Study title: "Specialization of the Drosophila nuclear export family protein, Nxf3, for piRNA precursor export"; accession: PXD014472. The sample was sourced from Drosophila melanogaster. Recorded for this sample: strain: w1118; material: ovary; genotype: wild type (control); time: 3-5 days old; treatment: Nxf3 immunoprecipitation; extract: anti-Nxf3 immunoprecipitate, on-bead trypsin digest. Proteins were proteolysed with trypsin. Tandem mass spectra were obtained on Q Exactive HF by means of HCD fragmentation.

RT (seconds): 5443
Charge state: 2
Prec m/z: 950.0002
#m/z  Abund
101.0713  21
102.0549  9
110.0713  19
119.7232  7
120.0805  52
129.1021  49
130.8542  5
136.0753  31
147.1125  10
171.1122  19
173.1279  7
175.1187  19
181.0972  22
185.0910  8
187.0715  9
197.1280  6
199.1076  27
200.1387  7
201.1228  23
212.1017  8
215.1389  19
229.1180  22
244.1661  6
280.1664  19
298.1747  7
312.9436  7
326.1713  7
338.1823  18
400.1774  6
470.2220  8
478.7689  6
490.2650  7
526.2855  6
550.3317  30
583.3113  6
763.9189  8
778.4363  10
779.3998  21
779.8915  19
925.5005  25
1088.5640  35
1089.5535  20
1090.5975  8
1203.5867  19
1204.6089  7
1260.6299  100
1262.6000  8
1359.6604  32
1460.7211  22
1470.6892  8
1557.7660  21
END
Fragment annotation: imm(F) at 120.0805; imm(Y) at 136.0753; internal PT-CO at 171.1122; y1 at 175.1187; internal PT-H2O at 181.0972; internal PT at 199.1076; a2 at 201.1228; b2 at 229.1180; internal PTV at 298.1747; y2 at 338.1823; internal PTVGD at 470.2220; y4 at 550.3317; y6 at 778.4363; y13++ at 779.3998; y7 at 925.5005; y8 at 1088.5640; y9 at 1203.5867; y10 at 1260.6299; y11 at 1359.6604; y12 at 1460.7211; y13 at 1557.7660
Peptide matches:
1. LDLPTVGDYFLDLVYR (very high, 99%)
Modifications: none | Error: +1.7 ppm | Matched intensity: 63% | Bonds covered: 12 of 15 | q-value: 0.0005 | Species: Drosophila melanogaster | Measured neutral mass: 1897.986 Da